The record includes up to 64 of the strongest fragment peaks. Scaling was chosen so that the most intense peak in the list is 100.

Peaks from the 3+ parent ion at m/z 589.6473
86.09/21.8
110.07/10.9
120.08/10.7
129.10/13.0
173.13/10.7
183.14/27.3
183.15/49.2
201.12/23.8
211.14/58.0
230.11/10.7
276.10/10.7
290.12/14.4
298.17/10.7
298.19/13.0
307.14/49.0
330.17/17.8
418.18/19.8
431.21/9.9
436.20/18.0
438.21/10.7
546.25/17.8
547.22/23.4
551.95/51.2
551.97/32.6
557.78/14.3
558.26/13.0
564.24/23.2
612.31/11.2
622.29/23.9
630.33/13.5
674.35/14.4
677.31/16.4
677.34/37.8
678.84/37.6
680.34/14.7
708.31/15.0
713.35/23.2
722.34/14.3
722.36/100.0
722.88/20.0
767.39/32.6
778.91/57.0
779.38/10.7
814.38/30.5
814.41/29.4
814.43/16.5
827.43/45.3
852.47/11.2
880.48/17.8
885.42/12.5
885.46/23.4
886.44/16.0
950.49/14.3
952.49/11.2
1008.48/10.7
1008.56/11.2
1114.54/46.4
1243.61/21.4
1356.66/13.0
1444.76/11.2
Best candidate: IPISLETQAHIQEC[+57.0215]K
Chance of being right: 0.99
Runners-up: none found
Modifications: carbamidomethylation on C14; Theoretical neutral mass: 1765.9033 Da; Backbone bonds with an ion: 11 of 14; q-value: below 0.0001; Protein's organism: Homo sapiens; Order taken from the database: T7-Q8, Q12-E13, C14-K15
Peak labels:
imm(H)	110.07
a2	183.15
b2	211.14
int TQ	230.11
y2-NH3	290.12
y2	307.14
y3-H2O	418.18
int TQAH	438.21
y4-NH3	547.22
y14(3+)	551.95
y4	564.24
y10(2+)	622.29
y5	677.34
y11(2+)	678.84
y12-H2O(2+)	713.35
y12(2+)	722.34
b13-NH3(2+)	722.36
y6	814.38
y14(2+)	827.43
y7	885.42
y9	1114.54
y11	1356.66

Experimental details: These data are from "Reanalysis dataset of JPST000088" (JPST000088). Sampled organism(s): Homo sapiens. Raw data were re-searched with three search engines and a combined score under target-decoy FDR control. Runs are repeated analyses of the same fibroblast line, with no experimental groups. Proteins were subjected to digestion with trypsin. The measurements were made on TripleTOF 5600.